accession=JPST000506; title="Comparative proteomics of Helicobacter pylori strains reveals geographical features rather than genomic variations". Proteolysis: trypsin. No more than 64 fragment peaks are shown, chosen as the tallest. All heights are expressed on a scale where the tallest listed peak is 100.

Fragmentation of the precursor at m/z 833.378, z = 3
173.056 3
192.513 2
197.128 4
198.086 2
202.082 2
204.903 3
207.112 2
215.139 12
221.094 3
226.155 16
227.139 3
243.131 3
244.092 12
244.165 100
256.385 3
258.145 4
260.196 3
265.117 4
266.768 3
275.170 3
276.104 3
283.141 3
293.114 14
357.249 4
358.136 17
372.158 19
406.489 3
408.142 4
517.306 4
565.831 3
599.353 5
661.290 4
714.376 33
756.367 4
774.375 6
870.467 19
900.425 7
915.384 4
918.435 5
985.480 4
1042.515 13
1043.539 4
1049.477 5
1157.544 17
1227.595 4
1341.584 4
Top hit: VGVGC[Carbamidomethyl]TSLGSMYEDGDGVDQNIPK (confident, 99%)
Mods: carbamidomethylation on C5
Chemical formula: C103H164N28O40S2
Calculated monoisotopic mass: 2497.1101 Da
Intensity explained: 77%
Backbone bonds with an ion: 12 of 23
What each peak is: 173.06 = int DG | 226.16 = y2-H2O | 227.14 = y2-NH3 | 244.09 = int DQ | 244.17 = y2 | 258.15 = int SLG | 265.12 = int YE-CO | 293.11 = int YE | 357.25 = y3 | 358.14 = int DQN | 408.14 = int YED | 599.35 = y5 | 661.29 = b7 | 714.38 = y6 | 756.37 = b8-H2O | 774.38 = b8 | 870.47 = y8 | 900.43 = b10-H2O | 918.44 = b10 | 985.48 = y9 | 1042.52 = y10 | 1049.48 = b11 | 1157.54 = y11 | 1341.58 = b13